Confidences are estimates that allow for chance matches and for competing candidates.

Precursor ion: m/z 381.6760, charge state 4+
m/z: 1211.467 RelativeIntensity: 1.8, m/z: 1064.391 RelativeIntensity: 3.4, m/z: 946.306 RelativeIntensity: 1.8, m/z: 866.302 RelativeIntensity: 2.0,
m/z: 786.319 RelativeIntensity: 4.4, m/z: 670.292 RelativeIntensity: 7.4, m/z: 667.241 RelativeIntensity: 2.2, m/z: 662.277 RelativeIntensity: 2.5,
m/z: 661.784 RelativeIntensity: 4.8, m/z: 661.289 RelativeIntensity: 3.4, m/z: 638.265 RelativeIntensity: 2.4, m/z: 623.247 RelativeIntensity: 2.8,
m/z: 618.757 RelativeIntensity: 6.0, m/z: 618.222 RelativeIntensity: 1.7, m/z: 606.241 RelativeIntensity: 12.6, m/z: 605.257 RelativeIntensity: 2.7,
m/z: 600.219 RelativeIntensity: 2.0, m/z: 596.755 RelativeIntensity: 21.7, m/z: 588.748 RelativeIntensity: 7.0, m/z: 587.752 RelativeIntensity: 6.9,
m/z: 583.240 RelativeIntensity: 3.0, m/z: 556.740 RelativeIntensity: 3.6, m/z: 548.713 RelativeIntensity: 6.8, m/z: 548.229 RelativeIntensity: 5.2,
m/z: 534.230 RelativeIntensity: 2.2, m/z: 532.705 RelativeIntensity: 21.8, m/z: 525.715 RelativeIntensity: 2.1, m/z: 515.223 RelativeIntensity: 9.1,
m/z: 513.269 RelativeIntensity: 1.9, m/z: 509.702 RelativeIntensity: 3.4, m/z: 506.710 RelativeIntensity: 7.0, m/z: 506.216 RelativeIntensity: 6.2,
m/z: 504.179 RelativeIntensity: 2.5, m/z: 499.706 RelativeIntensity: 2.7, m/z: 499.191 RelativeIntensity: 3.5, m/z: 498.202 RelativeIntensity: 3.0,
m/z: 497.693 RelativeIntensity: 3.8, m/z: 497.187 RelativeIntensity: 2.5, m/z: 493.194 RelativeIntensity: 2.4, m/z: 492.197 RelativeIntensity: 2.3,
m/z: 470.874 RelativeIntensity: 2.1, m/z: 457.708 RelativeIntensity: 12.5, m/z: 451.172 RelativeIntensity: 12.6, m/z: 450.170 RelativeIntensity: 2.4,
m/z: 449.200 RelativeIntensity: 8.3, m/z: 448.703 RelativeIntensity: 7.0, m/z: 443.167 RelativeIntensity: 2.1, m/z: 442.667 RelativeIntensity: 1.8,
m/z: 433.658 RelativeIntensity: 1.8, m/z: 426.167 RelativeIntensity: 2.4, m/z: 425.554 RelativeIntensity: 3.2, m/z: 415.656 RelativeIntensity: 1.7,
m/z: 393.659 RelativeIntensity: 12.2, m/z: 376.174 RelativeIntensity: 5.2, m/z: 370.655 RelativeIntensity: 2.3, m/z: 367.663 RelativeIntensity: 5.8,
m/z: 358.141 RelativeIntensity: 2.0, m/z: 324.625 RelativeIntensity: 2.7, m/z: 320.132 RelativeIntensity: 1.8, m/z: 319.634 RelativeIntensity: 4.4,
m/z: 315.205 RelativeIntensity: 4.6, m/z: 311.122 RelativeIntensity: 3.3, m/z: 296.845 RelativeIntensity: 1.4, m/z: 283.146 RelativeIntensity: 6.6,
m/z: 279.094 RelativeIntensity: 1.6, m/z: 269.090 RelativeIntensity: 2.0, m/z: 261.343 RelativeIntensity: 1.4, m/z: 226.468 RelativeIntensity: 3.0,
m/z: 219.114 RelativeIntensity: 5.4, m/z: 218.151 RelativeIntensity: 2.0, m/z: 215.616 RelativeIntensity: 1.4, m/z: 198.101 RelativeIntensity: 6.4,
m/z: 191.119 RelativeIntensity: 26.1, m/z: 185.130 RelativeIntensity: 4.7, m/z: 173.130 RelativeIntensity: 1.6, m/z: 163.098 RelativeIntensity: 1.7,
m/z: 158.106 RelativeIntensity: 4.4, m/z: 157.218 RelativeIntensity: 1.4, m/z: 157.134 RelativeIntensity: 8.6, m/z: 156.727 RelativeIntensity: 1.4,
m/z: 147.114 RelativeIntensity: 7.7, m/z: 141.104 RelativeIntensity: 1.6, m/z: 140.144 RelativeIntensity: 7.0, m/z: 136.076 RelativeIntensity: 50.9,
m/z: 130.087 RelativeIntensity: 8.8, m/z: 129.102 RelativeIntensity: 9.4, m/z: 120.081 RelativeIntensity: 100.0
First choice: no confident match
Observed mass: 1522.675 Da

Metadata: The proteins underwent trypsin digestion. Precursors were fragmented using HCD.